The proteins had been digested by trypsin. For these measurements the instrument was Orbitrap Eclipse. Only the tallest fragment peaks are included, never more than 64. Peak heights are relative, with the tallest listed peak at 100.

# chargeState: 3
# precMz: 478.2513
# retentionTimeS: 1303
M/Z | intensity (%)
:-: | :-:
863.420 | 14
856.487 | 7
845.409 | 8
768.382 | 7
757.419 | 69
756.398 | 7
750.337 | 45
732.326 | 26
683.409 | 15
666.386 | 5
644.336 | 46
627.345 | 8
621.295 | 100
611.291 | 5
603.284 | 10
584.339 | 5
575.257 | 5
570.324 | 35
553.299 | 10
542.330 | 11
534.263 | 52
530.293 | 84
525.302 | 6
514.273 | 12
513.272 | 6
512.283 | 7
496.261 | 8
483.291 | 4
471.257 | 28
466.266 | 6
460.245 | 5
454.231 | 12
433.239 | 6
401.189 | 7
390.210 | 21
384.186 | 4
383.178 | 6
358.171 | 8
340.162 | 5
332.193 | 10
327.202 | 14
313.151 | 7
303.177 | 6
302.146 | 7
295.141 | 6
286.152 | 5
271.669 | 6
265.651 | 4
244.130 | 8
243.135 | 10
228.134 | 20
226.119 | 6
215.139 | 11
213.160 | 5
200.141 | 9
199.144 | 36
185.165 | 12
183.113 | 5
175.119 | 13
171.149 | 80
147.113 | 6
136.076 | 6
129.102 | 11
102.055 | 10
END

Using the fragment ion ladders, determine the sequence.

A neutral mass of 1431.732 Da follows from the precursor at m/z 478.2513 with charge 3+.

y-ion ladder, read starting at the C-terminus, from H2O plus a proton (19.018):
y1 175.119: +156.101 = R
y2 303.177: +128.058 = Q
y3 390.210: +87.033 = S
y5 534.263: +144.053 = a mass that would fit G + S
y6 621.295: +87.032 = S
y7 750.337: +129.042 = E
y8 863.420: +113.083 = L/I
Last y ion to MH+: 569.32 = an unassigned stretch

b series, read from the N-terminus, starting from a proton (1.007):
b2 244.130: +243.123 = a mass that would fit D + K, or R + S
b3 358.171: +114.041 = N
b4 471.257: +113.086 = L/I
b5 570.324: +99.067 = V
b6 683.409: +113.085 = L/I

Combined: [243.123]NLVLES[144.053]SQR. These steps give only the mass of each gap. Leu and Ile weigh the same, so both are written L.

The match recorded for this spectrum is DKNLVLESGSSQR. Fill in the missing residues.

- DK: calculated 243.122, observed 243.123
- GS: calculated 144.053, observed 144.053
The whole peptide comes to 1431.732 Da, against 1431.732 measured.

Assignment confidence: 99%
Peak labels:
- y6, 621.295
- y5, 534.263
- y7, 750.337
- b5, 570.324
- b4, 471.257
- y7-H2O, 732.326
- y3, 390.210
- NL internal, 228.134
- b6, 683.409
- y8, 863.420
- NLV internal, 327.202
- y1, 175.119
- b4-NH3, 454.231
- LV-CO internal, 185.165
- LE-CO internal, 215.139
- a5, 542.330
- LE internal, 243.135
- b5-NH3, 553.299
- y6-H2O, 603.284
- Imm-E, 102.055
- NL-CO internal, 200.141
- b2, 244.130
- b3, 358.171
- y8-H2O, 845.409
- y6-H2O++, 302.146
- y2, 303.177
- b2-H2O, 226.119
- y2-NH3, 286.152
- LV internal, 213.160
- b3-H2O, 340.162
- b6-NH3, 666.386
Probable co-eluting peptide: VVINPTNAK (2+), giving y1 147.113, b2 199.144, y3 332.193, y4 433.239, y5 530.293, y6 644.336, y7 757.419, y8 856.487